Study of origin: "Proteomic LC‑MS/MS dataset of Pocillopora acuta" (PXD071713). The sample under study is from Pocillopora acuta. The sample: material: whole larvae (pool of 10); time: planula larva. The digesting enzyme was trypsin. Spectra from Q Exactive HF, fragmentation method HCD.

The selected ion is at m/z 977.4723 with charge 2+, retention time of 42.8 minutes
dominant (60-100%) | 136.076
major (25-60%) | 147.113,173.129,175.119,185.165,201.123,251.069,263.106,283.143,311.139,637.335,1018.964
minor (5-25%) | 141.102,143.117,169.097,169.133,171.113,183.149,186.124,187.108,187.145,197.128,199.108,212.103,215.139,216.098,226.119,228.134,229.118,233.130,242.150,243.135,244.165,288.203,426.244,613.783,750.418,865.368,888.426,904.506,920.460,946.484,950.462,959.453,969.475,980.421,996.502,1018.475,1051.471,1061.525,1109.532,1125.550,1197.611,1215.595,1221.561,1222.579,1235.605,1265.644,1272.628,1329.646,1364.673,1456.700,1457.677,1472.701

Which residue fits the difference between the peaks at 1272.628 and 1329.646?
A gap of 57.018 fits glycine (G), residue mass 57.021.

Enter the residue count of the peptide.
The peptide has 17 residues.

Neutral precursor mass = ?
1952.930 Da, i.e. (m/z − 1.00728) × 2.

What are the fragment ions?
147.11: y(1), 637.34: y(6), 750.42: y(7), 996.50: y(9), 1125.55: y(10), 1272.63: y(11), 1329.65: y(12), 311.14: b(2), 201.12: y(2)-NH3, 1265.64: y(12)-CH4SO, 283.14: a(2), 136.08: immonium Y

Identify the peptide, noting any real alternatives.
YFVSQGFEM[Oxidation]VIGQSFAK - almost certain, 99%

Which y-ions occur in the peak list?
y1, y6, y7, y9, y10, y11 and y12.

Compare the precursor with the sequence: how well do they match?
A theoretical m/z of 977.4744 puts the error at -2.1 ppm.

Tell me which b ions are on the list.
b2.